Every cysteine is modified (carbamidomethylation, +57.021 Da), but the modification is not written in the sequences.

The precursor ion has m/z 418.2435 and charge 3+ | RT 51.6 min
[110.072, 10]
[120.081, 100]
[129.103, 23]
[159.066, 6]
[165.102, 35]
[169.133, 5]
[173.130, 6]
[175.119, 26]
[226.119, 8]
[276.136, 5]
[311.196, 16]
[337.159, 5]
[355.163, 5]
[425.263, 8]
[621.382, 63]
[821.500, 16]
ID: FQGVSLPVHLR (confidence 99%)
Modified residues: none | Chemical formula: C58H93N17O14 | Matched intensity: 72% | Cleavages seen: 5 of 10 | Protein match: Large ribosomal subunit protein mL39 (MRPL39, Q9NYK5) | Protein's organism: Homo sapiens | Observed mass: 1251.709 Da | Order not fixed by the main ion series: F1-Q2, G3-V4, S5-L6, P7-V8, H9-L10
Identified fragments:
y1	175.119
y3	425.263
y5	621.382
y5++	311.196
y7	821.500
b2	276.136
imm H	110.072
imm F	120.081

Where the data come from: Derived from Homo sapiens. The peptides come from proteins digested with trypsin. Measured on Q Exactive HF (HCD).